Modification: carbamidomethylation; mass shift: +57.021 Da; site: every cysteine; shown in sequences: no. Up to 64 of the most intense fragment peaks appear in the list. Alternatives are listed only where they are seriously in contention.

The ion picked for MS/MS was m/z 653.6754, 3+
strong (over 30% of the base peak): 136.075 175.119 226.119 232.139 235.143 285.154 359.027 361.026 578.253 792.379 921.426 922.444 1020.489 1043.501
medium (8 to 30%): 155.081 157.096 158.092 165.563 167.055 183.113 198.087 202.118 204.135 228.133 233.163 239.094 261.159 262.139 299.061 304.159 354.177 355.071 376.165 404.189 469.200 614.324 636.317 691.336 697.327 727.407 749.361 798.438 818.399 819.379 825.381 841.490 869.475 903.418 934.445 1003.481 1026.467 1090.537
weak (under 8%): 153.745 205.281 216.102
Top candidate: RGAESILAAPAPQQHQER
Certainty: 0.99
PTMs: none
Elemental formula: C82H135N29O27
Intensity explained: 23%
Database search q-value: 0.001
Stretches of unproven order: R1-I6, P10-A11, Q14-Q16
Identified fragments: {"158.092": "y1-NH3+", "175.119": "y1+", "304.159": "y2+", "354.177": "internal PQQ", "404.189": "y6-H2O++", "614.324": "b6+", "697.327": "y5+", "727.407": "b7+", "798.438": "b8+", "825.381": "y6+", "869.475": "b9+", "922.444": "y7+", "1090.537": "y9+"}

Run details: Sample species: Rattus norvegicus. Conditions of this sample: material: bone marrow mesenchymal stem cells (lysate); pull-down: anti-IPO7 antibody; extract: immunoprecipitate. Digest: trypsin. The data come from Q Exactive. The software merged each recognised isotope cluster into one peak at charge 1.